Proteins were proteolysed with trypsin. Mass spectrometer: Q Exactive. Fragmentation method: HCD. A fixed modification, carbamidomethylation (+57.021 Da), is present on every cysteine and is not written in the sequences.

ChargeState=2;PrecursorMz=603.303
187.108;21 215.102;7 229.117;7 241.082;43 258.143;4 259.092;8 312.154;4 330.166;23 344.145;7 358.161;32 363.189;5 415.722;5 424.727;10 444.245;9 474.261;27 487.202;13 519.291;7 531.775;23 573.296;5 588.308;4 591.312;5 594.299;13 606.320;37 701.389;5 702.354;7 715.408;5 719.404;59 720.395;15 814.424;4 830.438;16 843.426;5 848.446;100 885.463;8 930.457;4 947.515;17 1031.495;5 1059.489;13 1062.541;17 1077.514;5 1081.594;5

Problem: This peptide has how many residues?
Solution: The peptide is 10 residues long.

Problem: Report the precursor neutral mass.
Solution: M = (m/z − 1.00728) × 2 = 1204.591 Da.

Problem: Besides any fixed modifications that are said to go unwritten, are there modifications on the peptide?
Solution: Yes. The peptide carries the following: acetylation on the N-terminus.

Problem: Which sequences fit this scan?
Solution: [Acetyl]-TDVELSRSEK (very strong)

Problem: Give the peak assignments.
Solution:
363.189,y3+
519.291,y4+
606.320,y5+
719.404,y6+
848.446,y7+
424.727,y7++
947.515,y8+
474.261,y8++
1062.541,y9+
531.775,y9++
259.092,b2+
358.161,b3+
487.202,b4+
843.426,b7+
930.457,b8+
1059.489,b9+
258.143,y2-H2O+
588.308,y5-H2O+
701.389,y6-H2O+
830.438,y7-H2O+
415.722,y7-H2O++
241.082,b2-H2O+
330.166,a3+
1031.495,a9+
594.299,p-H2O++
187.108,int. DV-CO
215.102,int. DV
229.117,int. VE
344.145,int. DVE